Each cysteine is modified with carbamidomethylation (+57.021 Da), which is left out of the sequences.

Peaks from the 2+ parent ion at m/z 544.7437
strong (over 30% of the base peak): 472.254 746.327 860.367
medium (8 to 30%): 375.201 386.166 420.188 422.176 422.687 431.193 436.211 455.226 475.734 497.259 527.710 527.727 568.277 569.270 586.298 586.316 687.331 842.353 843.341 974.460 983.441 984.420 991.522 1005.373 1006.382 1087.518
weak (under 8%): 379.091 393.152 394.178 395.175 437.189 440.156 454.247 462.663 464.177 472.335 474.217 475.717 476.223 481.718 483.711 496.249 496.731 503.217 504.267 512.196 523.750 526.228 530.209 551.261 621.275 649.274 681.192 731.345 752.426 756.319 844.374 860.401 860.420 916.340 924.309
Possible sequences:
1. DLNCNPNNK: 99%
Elemental formula: C42H69N15O17S
Monoisotopic mass: 1087.4717 Da
Matched intensity: 39%
Backbone bonds with an ion: 5 of 8
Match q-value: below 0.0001
Source protein: TBC1 domain family member 4 (TBC1D4, O60343)
Location: 1283-1291
Measured neutral mass: 1087.473 Da
Order taken from the database: D1-L2, N7-K9
Labelled peaks: 375.20 = y3, 422.18 = y7-NH3++, 455.23 = y4-NH3, 472.25 = y4, 569.27 = y5-NH3, 586.30 = y5, 746.33 = y6, 843.34 = y7-NH3, 860.37 = y7

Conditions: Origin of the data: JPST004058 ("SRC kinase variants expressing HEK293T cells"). The biological material was derived from Homo sapiens. Digestion of the proteins employed trypsin.